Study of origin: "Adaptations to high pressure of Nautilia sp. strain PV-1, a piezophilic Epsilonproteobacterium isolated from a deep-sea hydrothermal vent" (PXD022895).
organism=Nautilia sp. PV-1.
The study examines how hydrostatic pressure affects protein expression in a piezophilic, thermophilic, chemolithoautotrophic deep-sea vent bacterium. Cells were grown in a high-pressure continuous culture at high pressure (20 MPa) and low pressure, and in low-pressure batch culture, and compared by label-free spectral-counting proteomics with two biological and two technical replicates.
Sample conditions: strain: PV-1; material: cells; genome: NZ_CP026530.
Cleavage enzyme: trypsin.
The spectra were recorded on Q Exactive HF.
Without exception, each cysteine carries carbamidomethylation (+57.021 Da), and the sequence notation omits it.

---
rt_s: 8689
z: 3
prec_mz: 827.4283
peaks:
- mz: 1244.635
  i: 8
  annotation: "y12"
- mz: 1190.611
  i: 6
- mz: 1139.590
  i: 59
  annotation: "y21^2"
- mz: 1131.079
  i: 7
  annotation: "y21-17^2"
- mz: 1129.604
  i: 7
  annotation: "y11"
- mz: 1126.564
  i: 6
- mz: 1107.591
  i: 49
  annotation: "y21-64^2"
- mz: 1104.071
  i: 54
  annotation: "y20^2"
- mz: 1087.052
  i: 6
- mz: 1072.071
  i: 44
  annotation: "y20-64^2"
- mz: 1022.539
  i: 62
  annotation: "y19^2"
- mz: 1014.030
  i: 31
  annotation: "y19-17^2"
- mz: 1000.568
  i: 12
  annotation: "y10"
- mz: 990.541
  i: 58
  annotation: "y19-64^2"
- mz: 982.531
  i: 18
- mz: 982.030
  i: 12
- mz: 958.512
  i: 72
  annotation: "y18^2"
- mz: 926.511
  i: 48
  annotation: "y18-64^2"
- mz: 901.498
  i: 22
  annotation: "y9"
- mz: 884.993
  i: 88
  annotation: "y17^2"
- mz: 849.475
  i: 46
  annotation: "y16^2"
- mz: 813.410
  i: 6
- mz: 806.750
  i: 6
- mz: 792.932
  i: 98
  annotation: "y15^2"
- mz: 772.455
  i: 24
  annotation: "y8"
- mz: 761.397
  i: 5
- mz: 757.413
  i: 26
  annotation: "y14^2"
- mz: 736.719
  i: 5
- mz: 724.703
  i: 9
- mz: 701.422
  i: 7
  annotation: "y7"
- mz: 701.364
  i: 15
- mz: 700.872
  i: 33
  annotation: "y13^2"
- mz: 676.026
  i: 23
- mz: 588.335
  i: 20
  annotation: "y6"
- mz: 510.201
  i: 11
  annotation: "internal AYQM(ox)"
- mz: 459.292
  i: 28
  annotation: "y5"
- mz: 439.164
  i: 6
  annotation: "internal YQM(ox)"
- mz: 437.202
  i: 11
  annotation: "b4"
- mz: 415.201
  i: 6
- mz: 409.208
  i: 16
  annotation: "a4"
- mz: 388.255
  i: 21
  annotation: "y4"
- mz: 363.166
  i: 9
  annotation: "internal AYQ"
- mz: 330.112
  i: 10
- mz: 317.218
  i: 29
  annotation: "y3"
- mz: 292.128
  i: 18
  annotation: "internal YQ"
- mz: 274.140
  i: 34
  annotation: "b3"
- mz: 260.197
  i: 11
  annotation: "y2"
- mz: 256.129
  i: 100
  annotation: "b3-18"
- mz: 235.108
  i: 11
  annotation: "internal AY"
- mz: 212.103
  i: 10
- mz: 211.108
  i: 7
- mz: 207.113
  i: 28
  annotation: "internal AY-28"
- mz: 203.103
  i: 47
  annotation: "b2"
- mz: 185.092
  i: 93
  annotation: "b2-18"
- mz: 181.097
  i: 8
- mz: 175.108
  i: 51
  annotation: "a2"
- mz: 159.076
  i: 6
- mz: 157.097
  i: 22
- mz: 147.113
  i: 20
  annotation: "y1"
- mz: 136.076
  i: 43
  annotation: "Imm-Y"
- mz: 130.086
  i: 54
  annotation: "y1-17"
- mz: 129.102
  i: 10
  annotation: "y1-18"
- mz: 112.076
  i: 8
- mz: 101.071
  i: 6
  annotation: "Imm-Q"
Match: TTAYQM(ox)AIAIRDEVEALEAAGIK
Confidence: near certain
Other possibilities: none
Modifications: oxidation on M6 | Theoretical neutral mass: 2479.2628 Da | Mass error: +0.1 ppm | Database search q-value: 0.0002 | Protein match: 5-methyltetrahydropteroyltriglutamate--homocysteine methyltransferase (metE, B9L8D5) | Precursor neutral mass: 2479.263 Da | Order taken from the database: none